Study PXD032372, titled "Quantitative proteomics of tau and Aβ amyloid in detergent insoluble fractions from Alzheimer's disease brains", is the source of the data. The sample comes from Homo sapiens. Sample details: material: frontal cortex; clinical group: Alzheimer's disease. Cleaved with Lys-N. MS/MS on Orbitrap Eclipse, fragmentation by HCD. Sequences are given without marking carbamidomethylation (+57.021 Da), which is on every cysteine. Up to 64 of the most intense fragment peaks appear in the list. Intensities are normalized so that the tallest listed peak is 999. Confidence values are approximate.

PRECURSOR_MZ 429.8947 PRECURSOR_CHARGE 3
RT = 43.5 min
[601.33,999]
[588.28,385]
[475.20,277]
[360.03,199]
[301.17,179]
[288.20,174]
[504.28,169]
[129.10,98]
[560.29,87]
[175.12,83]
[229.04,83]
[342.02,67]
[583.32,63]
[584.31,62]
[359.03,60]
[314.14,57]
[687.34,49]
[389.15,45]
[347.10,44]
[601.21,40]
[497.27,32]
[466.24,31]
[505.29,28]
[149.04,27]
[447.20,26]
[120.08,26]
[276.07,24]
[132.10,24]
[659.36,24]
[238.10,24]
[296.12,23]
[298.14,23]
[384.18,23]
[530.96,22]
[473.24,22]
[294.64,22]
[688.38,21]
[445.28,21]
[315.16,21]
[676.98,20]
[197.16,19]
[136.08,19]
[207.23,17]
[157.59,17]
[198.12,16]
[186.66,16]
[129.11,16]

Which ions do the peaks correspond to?
175.12  y1+
288.20  y2+
504.28  y4+
601.33  y5+
301.17  y5++
315.16  b3+
475.20  b4+
238.10  b4++
588.28  b5+
294.64  b5++
583.32  y5-H2O+
584.31  y5-NH3+
298.14  b3-NH3+
447.20  a4+
276.07  int. DC
296.12  int. PSE-H2O
314.14  int. PSE
347.10  int. ADC
389.15  int. DCL
129.11  R immonium

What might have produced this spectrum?
KADCLVPSEIR (secure, 99%)

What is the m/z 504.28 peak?
Ion y4+ is the peak at m/z 504.28: the last 4 residues (SEIR), charge 1+.